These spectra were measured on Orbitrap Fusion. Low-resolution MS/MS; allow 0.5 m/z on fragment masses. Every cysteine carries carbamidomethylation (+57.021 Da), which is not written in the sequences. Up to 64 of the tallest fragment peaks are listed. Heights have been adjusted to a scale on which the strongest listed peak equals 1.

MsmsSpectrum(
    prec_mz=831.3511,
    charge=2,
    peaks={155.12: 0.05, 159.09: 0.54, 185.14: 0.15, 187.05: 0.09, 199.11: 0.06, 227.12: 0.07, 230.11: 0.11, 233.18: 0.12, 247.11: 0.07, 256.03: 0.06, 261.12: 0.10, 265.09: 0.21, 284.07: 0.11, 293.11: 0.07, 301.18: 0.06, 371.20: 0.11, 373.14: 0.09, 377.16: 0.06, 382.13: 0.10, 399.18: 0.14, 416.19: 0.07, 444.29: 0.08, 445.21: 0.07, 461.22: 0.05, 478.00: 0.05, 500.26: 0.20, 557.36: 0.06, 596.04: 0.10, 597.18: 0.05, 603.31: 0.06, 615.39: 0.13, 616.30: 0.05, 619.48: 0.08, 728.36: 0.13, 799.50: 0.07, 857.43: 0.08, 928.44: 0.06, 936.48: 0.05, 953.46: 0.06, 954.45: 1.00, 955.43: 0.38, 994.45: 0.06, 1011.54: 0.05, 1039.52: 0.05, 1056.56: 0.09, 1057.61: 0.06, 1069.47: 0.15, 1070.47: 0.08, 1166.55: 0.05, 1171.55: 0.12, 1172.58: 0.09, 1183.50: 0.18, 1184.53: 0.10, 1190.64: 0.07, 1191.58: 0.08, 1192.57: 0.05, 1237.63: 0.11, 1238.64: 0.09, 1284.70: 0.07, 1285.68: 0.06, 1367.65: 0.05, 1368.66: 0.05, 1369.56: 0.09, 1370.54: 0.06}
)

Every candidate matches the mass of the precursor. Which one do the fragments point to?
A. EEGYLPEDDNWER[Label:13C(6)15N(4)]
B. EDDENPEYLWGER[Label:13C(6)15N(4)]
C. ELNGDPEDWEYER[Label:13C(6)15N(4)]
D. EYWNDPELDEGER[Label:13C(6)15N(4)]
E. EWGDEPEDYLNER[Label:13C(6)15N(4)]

Choose D, EYWNDPELDEGER[Label:13C(6)15N(4)]. Matches (b and y ions) = 4 for A, 4 for B, 2 for C, 12 for D and 2 for E.

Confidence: very strong, 99%
Fragment matches:
mz,ion
185.14,y1
371.20,y3
500.26,y4
615.39,y5
728.36,y6
857.43,y7
954.45,y8
1069.47,y9
1183.50,y10
1369.56,y11
293.11,b2
936.48,y8-H2O
1166.55,y10-NH3
461.22,b3-H2O
265.09,a2
159.09,imm W
616.30,y5 isotope
955.43,y8 isotope
1070.47,y9 isotope
1184.53,y10 isotope
1370.54,y11 isotope